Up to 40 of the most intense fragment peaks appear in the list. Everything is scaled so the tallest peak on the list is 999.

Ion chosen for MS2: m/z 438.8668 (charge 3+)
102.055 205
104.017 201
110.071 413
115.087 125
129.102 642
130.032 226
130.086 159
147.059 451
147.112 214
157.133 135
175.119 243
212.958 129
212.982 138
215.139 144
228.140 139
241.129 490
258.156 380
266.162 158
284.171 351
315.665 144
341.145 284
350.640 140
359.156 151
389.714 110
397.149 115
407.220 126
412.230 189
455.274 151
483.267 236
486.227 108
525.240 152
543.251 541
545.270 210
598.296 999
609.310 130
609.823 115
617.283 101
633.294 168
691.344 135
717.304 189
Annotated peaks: Imm-H (110.071), y1-H2O (129.102), y1-NH3 (130.086), y1 (147.112), b2-NH3 (241.129), b2 (258.156), y2-H2O (266.162), y2 (284.171), internal PGAD (341.145), y6-NH3(2+) (350.640), y6(2+) (359.156), internal GSDH (397.149), b4 (412.230), a5 (455.274), b5 (483.267), y4 (486.227), y5-H2O (525.240), y5 (543.251), b6 (598.296), y6 (717.304)
First choice: TRPGADC[Propionamide]GSDHK
Est. probability: 99%
Lower-ranked matches: nothing close
Mods: propionamide on C7 | Molecular formula: C51H83N19O20S | Bonds covered: 8 of 11 | Precursor neutral mass: 1313.579 Da

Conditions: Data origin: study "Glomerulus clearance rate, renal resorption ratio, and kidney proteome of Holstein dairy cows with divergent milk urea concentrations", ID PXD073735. Sample: Bos taurus. Experimental condition: strain: German Holstein; material: kidney cortex and medulla; medium: total mixed ration, 15% crude protein. The sample was digested using trypsin. The mass spectrometer used for acquisition was Q Exactive HF.